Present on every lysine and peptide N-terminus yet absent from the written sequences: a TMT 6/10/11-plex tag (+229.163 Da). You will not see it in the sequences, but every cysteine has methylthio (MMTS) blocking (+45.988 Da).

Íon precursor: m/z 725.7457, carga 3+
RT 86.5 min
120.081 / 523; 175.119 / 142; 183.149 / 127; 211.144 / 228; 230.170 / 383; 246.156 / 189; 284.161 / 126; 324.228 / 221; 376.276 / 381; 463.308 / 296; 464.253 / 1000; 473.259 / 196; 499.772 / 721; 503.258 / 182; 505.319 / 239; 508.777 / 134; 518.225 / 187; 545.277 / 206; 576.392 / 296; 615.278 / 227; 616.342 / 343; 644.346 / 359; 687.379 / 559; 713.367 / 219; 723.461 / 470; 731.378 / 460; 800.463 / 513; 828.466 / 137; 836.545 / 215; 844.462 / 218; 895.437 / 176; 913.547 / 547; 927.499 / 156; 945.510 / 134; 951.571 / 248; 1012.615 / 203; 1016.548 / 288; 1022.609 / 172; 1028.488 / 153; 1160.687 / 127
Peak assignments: y6 (687.379) | y8 (913.547) | immonium F (120.081) | y7 (800.463) | b5 (731.378) | whole tag (230.170) | b4 (644.346) | y5 (616.342) | b8 (1016.548) | b5-H2O (713.367) | b6 (844.462) | b3 (545.277) | y9 (1012.615) | y2 (246.156) | y4 (503.258) | b7-H2O (927.499) | y1 (175.119) | b7 (945.510)
ID: EADVSLTAFVLIALQEAR
Match confidence: 99%
Not ruled out: -
Modifications: only the fixed ones; Chemical formula: C95[13C]4H164N23[15N]O30; Precursor mass error: +0.1 ppm; Intensity explained: 48%; Bonds covered: 14 of 17; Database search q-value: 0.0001; From protein: Complement C3 (C3, P01027); Protein positions: 1138-1155; Protein's organism: Mus musculus; Measured neutral mass: 2174.215 Da; Order not fixed by the main ion series: E1-D3, Q15-E16

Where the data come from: Taxonomy: Mus musculus. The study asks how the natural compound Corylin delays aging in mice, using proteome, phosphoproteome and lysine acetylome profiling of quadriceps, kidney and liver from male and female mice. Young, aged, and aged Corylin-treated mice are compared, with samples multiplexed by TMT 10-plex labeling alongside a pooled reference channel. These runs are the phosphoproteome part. Sample conditions: strain: C57BL/6J; material: quadriceps muscle; extract: TiO2 phosphopeptide enrichment (acetyl-lysine flow-through); sex: male; mixed groups: young, aged, aged + Corylin, pooled reference. The proteins were cleaved with trypsin. Acquisition was done on Orbitrap Fusion Lumos.